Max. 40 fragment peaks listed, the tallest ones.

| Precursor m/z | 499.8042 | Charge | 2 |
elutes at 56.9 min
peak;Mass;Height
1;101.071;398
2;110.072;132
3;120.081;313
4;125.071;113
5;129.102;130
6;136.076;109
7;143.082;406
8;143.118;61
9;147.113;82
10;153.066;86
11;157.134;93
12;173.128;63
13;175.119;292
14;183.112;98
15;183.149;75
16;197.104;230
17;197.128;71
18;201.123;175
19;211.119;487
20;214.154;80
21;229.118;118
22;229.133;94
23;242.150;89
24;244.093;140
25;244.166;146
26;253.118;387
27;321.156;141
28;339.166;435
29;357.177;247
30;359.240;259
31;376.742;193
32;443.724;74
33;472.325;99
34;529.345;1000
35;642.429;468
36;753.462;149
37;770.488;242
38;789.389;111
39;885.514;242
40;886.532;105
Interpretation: LDQLGIAIR
Confidence: very high
Theoretical neutral mass: 997.5920 Da
Protein: RNA-splicing ligase RtcB homolog (RtcB, Q9VIW7)
Location: 453-461
Taxon: Drosophila melanogaster
Measured neutral mass: 997.594 Da
Order not shown by the fragments: A7-I8
Interpreted peaks: 101.07 [Q immonium], 175.12 [y_1], 201.12 [a_2], 214.15 [int(QL-28)], 229.12 [b_2], 242.15 [int(QL)], 244.09 [int(DQ)], 339.17 [b_3-18], 357.18 [b_3], 359.24 [y_3], 472.33 [y_4], 529.35 [y_5], 642.43 [y_6], 753.46 [y_7-17], 770.49 [y_7], 885.51 [y_8]

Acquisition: The sample under study is from Drosophila melanogaster. Protein digestion was performed with trypsin. Instrument used: Q Exactive. Fragmentation used: HCD.